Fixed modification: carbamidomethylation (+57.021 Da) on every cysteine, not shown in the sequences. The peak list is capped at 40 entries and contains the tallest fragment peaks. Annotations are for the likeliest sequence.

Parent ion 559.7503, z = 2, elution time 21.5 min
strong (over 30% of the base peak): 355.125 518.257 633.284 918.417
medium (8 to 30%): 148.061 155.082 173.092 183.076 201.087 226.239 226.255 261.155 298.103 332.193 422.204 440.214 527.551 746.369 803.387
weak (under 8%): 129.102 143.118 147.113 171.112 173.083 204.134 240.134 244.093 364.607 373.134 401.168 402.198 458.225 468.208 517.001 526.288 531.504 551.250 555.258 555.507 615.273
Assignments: 147.113: y1+, 204.134: y2+, 261.155: y3+, 332.193: y4+, 518.257: y6+, 633.284: y7+, 746.369: y8+, 803.387: y9+, 402.198: y9++, 918.417: y10+, 201.087: b2+, 373.134: b4+, 129.102: y1-H2O+, 615.273: y7-H2O+, 183.076: b2-H2O+, 298.103: b3-H2O+, 355.125: b4-H2O+, 468.208: b5-H2O+, 173.092: a2+, 143.118: int GL-CO, 171.112: int GL, 244.093: int ADG, 401.168: int DGLD
Top candidate: EADGLDGEAGGK, 99%
Mods: none
Chemical formula: C44H71N13O21
Calculated monoisotopic mass: 1117.4887 Da
Mass error: -2.4 ppm
Matched intensity: 75%
Bonds covered: 9 of 11
Protein match: Nascent polypeptide-associated complex subunit alpha-like protein 1 (At3g12390, Q9LHG9)
Species: Arabidopsis thaliana

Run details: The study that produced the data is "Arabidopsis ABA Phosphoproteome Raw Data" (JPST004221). Organism of origin: Arabidopsis thaliana. Sample details: strain: Col-0; genotype: wild type; material: root; treatment: abscisic acid (ABA); dose: 50 µM; time: 0 min; extract: phosphopeptide enrichment (HAMMOC). Proteins were proteolysed with trypsin. Acquisition details: instrument Q Exactive, fragmentation HCD.